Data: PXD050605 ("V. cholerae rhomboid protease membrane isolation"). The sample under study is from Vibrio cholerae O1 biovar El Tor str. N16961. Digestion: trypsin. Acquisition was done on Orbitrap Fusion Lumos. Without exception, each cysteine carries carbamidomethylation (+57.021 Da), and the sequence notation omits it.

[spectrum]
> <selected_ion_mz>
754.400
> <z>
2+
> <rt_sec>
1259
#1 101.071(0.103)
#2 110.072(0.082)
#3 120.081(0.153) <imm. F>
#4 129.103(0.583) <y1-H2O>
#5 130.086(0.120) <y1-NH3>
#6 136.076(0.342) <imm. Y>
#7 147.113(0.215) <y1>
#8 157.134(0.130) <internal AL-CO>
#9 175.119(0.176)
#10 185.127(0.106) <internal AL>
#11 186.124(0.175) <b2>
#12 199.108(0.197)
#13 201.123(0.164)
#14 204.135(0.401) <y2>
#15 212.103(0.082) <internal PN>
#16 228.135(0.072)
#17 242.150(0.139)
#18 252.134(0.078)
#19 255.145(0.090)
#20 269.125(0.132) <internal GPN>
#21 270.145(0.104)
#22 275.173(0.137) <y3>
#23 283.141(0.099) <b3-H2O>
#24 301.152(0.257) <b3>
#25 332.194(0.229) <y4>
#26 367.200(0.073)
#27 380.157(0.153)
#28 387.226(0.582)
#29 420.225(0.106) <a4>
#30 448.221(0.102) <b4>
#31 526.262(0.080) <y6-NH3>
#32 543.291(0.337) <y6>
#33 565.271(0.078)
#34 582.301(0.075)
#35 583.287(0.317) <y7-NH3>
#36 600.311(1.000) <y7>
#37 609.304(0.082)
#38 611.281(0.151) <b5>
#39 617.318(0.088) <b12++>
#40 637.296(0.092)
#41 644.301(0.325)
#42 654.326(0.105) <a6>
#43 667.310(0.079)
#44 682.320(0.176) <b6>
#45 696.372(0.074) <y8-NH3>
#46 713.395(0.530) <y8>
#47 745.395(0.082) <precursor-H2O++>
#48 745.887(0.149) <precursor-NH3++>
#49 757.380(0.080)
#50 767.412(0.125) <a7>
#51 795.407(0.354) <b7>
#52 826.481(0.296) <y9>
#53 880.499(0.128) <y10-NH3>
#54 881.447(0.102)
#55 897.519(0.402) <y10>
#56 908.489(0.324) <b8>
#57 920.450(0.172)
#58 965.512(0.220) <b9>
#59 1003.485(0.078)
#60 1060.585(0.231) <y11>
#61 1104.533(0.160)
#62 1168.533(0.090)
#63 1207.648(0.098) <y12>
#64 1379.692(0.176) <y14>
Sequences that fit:
* KGDFYALLGPNGAGK (high, 99%)
Elemental formula: C69H106N18O20 | Explained intensity: 72% | Backbone bonds with an ion: 13 of 14 | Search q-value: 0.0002 | Organism: Vibrio cholerae | Order not shown by the fragments: P10-N11